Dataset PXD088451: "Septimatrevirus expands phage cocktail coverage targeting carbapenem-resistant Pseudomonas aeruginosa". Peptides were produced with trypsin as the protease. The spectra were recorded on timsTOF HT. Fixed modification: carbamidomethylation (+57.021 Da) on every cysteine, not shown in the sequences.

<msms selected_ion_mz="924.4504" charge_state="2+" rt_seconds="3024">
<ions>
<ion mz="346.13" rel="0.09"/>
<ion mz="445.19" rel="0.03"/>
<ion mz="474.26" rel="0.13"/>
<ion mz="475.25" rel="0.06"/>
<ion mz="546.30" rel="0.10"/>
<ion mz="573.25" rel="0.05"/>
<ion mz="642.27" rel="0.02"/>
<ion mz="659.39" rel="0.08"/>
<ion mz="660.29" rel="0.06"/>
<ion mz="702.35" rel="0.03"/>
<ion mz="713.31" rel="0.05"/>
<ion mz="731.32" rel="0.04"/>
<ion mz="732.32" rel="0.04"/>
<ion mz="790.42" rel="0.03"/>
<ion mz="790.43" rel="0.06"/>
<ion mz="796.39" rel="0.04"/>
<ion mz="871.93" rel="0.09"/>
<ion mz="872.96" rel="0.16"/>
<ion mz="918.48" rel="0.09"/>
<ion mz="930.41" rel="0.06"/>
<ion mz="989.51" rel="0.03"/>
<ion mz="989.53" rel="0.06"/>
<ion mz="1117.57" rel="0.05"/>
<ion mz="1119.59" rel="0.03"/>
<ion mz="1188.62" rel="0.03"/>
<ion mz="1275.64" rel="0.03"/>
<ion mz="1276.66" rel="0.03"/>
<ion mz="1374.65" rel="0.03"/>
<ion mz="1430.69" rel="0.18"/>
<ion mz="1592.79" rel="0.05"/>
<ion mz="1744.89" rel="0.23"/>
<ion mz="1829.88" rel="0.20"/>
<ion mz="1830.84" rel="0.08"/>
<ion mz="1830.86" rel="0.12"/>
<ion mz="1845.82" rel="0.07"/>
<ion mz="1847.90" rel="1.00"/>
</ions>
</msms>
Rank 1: TEDVQSAQAQMLATQAR
Confidence in the match: 99%
Alternatives: none found
Modifications: none; Calculated mass: 1846.8843 Da; Explained intensity: 57%; Bonds covered: 11 of 16; Observed mass: 1846.886 Da
Fragment assignments: 475.25 [y4], 546.30 [y5 +A], 659.39 [y6 +L], 790.43 [y7 +M], 918.48 [y8 +Q], 989.53 [y9 +A], 1117.57 [y10 +Q], 1188.62 [y11 +A], 1275.64 [y12 +S], 702.35 [y13 2+ +Q], 346.13 [b3 +TED], 445.19 [b4 +V], 573.25 [b5 +Q], 660.29 [b6 +S], 731.32 [b7 +A], 930.41 [b9 +QA], 642.27 [b6-H2O], 713.31 [b7-H2O], 1847.90 [prec]